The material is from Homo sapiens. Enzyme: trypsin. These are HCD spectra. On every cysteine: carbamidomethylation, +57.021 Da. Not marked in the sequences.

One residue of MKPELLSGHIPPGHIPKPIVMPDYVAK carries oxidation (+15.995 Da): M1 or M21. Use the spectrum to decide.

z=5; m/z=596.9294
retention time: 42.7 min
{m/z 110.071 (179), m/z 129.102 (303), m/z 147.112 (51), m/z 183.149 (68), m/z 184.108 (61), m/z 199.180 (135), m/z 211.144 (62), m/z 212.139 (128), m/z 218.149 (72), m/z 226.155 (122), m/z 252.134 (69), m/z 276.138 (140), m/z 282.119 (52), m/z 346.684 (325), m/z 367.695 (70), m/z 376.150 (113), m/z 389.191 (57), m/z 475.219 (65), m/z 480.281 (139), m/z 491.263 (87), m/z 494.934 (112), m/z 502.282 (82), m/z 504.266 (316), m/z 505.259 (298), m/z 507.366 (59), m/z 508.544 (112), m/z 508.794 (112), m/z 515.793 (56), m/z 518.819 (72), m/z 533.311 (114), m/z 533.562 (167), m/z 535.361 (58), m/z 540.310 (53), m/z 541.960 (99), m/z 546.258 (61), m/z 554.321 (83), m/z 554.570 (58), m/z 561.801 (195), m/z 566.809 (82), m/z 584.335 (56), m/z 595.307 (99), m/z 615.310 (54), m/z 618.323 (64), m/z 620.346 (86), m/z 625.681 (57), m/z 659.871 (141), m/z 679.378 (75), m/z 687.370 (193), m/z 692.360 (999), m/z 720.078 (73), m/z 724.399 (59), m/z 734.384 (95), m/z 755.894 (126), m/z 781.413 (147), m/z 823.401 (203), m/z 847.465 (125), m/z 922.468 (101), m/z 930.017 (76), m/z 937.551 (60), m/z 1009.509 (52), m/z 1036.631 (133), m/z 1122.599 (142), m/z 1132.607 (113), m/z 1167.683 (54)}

The site is M1: M(ox)KPELLSGHIPPGHIPKPIVMPDYVAK. Ion evidence (b14^3 at 504.266, b9^2 at 505.259 and y7 at 823.401) fits M1, not M21.

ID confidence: 99%
Fragment ions:
110.071,immonium H
129.102,y1-H2O
147.112,y1
183.149,internal IP-CO
211.144,internal IP
212.139,b2-CH4SO
218.149,y2
226.155,internal KP
252.134,internal PPG
276.138,b2
282.119,internal SGH
346.684,y6^2
376.150,internal PDY
389.191,internal PPGH
475.219,internal PDYV
480.281,y4
504.266,b14^3
505.259,b9^2
535.361,internal PKPIV
541.960,b15^3
546.258,internal PDYVA
561.801,b10^2
566.809,y10^2
595.307,y5
615.310,b5
620.346,y17^3
679.378,y12^2
687.370,b13^2
692.360,y6
720.078,b20^3
755.894,b14^2
823.401,y7
922.468,y8
930.017,y17^2
1009.509,b9
1122.599,b10
1132.607,y10